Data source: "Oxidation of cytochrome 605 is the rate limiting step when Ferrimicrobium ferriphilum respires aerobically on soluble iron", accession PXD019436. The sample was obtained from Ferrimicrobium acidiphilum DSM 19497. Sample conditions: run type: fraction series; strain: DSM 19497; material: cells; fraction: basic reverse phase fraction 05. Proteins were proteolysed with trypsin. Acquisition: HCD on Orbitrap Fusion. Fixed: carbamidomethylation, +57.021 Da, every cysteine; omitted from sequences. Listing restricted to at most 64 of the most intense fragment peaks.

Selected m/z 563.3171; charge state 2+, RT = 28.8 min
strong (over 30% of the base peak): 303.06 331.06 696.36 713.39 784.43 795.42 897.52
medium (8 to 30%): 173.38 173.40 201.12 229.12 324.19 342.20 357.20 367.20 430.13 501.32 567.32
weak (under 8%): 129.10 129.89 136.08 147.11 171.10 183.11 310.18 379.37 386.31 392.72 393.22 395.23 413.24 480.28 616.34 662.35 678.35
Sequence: EVLAPDAALAR
Confidence in the match: 99%
Not ruled out: -
Modified residues: none
Elemental formula: C49H84N14O16
Theoretical neutral mass: 1124.6190 Da
Mass error: +0.6 ppm
Cleavages seen: 6 of 10
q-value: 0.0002
Protein match: Phenylalanine--tRNA ligase beta subunit (pheT, A0A0D8FSR6)
Taxon: Ferrimicrobium acidiphilum
Neutral mass: 1124.620 Da
Cleavage: one end was not made by the enzyme
Residues whose order the peaks leave open: E1-V2, A8-R11
Identified fragments:
201.12 → a2
229.12 → b2
324.19 → b3-H2O
342.20 → b3
357.20 → y7^2
392.72 → y8^2
395.23 → b4-H2O
413.24 → b4
501.32 → y5
616.34 → y6
696.36 → b7
713.39 → y7
784.43 → y8
897.52 → y9